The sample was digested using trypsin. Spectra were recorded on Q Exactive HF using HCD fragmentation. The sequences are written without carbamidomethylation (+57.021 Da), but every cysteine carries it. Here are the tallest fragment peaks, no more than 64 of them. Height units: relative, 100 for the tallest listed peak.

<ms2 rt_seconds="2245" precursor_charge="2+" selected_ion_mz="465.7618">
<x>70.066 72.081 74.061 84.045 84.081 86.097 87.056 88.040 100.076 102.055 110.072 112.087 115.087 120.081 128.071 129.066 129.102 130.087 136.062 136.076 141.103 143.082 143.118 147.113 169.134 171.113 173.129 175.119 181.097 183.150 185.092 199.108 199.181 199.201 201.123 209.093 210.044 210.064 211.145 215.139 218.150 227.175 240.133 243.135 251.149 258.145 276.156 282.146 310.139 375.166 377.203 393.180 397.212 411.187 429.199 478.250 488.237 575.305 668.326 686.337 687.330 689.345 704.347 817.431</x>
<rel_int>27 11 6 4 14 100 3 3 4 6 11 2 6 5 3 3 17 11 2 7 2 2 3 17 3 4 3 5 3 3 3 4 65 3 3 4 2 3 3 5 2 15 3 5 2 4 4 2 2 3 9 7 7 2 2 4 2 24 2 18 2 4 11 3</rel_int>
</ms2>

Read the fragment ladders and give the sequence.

Neutral mass 929.509 Da (precursor m/z 465.7618, 2+).

The y ladder begins at 19.018 (water plus a proton) and is read from the C-terminus:
y1 147.113: +128.095 = K
y2 276.156: +129.043 = E
y3 377.203: +101.047 = T
y4 478.250: +101.047 = T
y5 575.305: +97.055 = P
y6 704.347: +129.042 = E
y7 817.431: +113.084 = L/I
Whole peptide (MH+) minus the last y ion: 113.09 = L/I

LIEPTTEK is the matched peptide, and its calculated mass is 929.507 Da. The mass differences alone cannot distinguish L from I.

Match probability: 99%
Assigned peaks: Imm-P = 70.066; Imm-T = 74.061; Imm-E-H2O = 84.045; Imm-K-NH3 = 84.081; Imm-L/I = 86.097; Imm-E = 102.055; y1-H2O = 129.102; y1-NH3 = 130.087; y1 = 147.113; int PT-CO = 171.113; int PT-H2O = 181.097; int PT = 199.108; a2 = 199.181; int IE-CO = 215.139; b2 = 227.175; int IE = 243.135; y2-H2O = 258.145; y2 = 276.156; y3 = 377.203; int EPTT = 429.199; y4 = 478.250; y5 = 575.305; y6-H2O = 686.337; y6 = 704.347; y7 = 817.431